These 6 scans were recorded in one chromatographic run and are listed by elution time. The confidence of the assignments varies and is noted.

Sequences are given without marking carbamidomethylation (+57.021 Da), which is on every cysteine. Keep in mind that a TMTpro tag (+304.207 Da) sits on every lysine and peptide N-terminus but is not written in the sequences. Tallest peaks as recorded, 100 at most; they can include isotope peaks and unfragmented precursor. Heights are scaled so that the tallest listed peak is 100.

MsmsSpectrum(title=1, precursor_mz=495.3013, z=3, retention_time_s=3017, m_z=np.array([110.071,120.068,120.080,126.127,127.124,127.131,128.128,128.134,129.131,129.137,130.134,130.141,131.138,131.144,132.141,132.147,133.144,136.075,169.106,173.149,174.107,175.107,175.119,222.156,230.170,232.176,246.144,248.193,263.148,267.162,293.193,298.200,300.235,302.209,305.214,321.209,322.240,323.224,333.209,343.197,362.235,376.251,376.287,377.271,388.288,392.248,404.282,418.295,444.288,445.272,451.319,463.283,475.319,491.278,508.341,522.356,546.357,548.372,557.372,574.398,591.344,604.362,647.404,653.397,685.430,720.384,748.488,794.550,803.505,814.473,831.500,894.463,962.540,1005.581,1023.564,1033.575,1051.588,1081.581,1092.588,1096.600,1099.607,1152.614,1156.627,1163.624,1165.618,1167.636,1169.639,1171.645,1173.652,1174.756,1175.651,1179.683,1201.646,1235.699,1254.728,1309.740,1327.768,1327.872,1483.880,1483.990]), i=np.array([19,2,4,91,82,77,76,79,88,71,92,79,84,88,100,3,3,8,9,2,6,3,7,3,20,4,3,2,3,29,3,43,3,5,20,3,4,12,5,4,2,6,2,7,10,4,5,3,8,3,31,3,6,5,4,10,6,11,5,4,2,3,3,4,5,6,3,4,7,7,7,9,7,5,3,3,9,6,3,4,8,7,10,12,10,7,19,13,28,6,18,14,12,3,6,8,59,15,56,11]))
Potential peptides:
1. RLQEMAK	90%
Assignments: reporter (132.141) | reporter (130.134) | reporter (126.127) | reporter (129.131) | reporter (131.144) | reporter (131.138) | reporter (127.124) | reporter (128.134) | reporter (130.141) | reporter (127.131) | reporter (128.128) | reporter (129.137) | p (1483.880) | y1 (451.319) | whole tag (305.214) | y2 (522.356) | b4-NH3 (814.473) | a4 (803.505) | b4 (831.500) | b5 (962.540) | b3-NH3 (685.430) | b2-NH3 (557.372) | a6 (1005.581) | y3 (653.397) | b2 (574.398) | reporter (132.147) | b6 (1033.575) | reporter (133.144)

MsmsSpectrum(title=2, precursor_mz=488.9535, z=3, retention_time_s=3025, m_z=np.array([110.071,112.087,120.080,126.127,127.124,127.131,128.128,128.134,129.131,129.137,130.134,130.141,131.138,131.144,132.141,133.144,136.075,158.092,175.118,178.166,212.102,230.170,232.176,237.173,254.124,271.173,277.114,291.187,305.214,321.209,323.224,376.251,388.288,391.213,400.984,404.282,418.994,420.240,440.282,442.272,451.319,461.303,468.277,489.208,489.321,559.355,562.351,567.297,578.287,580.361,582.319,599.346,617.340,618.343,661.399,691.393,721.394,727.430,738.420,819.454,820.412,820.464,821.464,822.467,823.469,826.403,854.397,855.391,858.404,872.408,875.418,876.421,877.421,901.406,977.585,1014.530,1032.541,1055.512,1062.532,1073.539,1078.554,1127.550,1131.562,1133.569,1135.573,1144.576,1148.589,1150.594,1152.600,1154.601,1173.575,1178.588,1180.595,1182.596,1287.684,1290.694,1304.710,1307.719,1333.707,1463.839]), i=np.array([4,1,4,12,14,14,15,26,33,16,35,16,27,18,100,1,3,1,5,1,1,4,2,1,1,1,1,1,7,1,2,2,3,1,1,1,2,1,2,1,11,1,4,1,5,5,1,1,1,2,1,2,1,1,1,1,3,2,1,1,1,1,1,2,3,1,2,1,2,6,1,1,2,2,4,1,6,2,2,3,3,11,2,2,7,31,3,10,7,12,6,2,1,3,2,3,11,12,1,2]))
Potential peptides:
1. VHWASEK	65%
Assignments: reporter (132.141) | reporter (130.134) | reporter (129.131) | reporter (131.138) | reporter (128.134) | reporter (131.144) | reporter (129.137) | reporter (130.141) | reporter (128.128) | reporter (127.124) | reporter (127.131) | reporter (126.127) | y1 (451.319) | whole tag (305.214) | imm. H (110.071) | y2 (580.361) | reporter (133.144) | y2-H2O (562.351) | b2++ (271.173) | b1 (404.282) | b6 (1014.530)

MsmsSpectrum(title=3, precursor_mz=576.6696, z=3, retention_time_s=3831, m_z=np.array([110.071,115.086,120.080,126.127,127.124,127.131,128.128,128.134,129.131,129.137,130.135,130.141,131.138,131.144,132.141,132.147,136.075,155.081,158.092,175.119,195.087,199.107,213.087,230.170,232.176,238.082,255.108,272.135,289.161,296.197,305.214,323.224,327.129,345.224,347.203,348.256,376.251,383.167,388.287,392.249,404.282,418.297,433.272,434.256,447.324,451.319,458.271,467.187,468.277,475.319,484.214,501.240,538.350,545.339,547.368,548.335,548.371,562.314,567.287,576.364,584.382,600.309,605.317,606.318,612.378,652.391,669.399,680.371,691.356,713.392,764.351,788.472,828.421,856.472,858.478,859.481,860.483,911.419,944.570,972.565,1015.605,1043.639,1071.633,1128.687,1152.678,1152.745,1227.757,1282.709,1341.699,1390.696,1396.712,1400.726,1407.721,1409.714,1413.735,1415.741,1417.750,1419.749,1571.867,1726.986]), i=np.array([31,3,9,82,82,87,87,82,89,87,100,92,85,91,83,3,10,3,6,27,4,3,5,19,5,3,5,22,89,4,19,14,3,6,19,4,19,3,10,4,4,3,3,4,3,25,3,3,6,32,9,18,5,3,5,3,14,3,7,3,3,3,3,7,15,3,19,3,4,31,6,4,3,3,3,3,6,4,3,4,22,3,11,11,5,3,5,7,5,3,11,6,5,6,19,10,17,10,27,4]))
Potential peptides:
1. YKDLVPDNR	99%
Assignments: reporter (130.135) | reporter (130.141) | reporter (131.144) | y2 (289.161) | reporter (129.131) | reporter (128.128) | reporter (127.131) | reporter (129.137) | reporter (131.138) | reporter (132.141) | reporter (128.134) | reporter (126.127) | reporter (127.124) | y6 (713.392) | y1 (175.119) | b3 (1015.605) | y2-NH3 (272.135) | whole tag (305.214) | y4 (501.240) | b4 (1128.687) | imm. Y (136.075) | y4-NH3 (484.214) | b1 (468.277) | y1-NH3 (158.092) | b5 (1227.757) | y7 (828.421) | y5 (600.309) | reporter (132.147) | int. PDN (327.129)

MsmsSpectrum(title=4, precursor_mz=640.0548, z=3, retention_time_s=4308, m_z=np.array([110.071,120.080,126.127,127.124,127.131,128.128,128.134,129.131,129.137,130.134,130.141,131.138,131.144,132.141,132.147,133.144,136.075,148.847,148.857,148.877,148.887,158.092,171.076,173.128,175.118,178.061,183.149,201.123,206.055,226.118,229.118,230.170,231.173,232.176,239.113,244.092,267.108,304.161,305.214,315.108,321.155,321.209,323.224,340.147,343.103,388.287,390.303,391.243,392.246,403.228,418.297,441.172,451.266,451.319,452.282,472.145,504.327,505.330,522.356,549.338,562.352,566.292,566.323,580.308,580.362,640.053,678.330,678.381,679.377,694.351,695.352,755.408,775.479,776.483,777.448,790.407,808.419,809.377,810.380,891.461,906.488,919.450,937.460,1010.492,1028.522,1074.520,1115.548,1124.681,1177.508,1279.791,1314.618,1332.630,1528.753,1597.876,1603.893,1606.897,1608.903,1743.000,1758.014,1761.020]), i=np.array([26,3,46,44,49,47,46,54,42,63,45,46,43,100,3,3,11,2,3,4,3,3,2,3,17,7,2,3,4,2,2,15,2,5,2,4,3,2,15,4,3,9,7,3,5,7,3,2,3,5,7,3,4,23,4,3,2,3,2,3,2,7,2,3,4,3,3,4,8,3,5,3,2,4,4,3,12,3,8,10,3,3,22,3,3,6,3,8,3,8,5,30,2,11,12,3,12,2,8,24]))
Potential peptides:
1. LMEVEKEK	90%
Assignments: reporter (132.141) | reporter (130.134) | reporter (129.131) | reporter (127.131) | reporter (128.128) | reporter (128.134) | reporter (131.138) | reporter (126.127) | reporter (130.141) | reporter (127.124) | reporter (131.144) | reporter (129.137) | y1 (451.319) | whole tag (305.214) | y4-NH3 (1124.681) | b1 (418.297) | y2 (580.362) | b4 (777.448) | b3 (678.381) | a1 (390.303) | p+++ (640.053) | b5 (906.488) | reporter (133.144) | b2 (549.338) | reporter (132.147) | y2-H2O (562.352)
Probably co-isolated: FQSSHHSTDITSLDQYVER [z=4] - y1 (175.118) | y2 (304.161) | y3 (403.228) | y4 (566.292) | y5 (694.351) | y6 (809.377) | b5 (891.461) | b6 (1028.522) | b7 (1115.548)

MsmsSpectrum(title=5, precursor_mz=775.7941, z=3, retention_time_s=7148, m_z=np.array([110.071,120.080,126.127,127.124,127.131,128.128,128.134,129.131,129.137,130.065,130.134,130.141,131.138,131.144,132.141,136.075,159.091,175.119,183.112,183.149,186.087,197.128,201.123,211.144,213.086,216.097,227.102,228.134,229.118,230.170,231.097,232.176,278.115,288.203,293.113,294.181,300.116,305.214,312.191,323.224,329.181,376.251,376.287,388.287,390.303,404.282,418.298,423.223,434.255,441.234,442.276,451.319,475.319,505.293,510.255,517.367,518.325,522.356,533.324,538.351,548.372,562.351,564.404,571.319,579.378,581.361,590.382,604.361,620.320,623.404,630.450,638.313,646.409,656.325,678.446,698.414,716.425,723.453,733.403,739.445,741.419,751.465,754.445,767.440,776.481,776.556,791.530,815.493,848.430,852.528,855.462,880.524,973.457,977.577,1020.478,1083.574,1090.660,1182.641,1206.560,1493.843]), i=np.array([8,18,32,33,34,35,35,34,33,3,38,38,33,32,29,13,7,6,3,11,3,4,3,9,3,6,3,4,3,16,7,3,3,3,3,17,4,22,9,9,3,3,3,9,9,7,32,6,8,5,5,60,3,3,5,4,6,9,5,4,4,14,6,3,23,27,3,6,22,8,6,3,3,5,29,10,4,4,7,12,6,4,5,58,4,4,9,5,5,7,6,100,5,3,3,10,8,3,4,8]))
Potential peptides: unknown

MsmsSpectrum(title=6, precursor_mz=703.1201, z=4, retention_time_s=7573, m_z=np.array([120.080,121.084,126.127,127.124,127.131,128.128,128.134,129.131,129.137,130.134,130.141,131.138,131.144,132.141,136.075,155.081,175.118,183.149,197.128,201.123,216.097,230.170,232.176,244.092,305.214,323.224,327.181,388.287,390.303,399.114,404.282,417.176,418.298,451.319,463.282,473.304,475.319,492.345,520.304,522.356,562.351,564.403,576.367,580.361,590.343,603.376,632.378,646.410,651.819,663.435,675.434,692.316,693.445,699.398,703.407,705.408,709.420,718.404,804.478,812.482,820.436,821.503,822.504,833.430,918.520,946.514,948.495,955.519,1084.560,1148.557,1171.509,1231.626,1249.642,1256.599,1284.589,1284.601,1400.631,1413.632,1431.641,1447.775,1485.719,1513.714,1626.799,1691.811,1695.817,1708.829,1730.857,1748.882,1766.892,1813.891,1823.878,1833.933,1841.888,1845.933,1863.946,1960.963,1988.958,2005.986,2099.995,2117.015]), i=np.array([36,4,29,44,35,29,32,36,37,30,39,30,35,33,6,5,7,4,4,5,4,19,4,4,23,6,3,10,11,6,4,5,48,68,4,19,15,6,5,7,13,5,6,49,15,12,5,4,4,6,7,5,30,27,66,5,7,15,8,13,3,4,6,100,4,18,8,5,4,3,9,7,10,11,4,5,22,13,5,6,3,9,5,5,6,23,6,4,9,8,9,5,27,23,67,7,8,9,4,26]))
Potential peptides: no reliable match

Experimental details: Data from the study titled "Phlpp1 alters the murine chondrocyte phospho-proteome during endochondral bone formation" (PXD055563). Species: Mus musculus. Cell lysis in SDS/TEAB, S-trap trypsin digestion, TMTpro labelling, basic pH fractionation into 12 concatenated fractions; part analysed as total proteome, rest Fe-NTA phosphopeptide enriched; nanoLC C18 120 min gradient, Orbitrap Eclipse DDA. Recorded for this sample: material: chondrocytes; extract: total protein (unenriched); fraction: 10. enzyme=trypsin.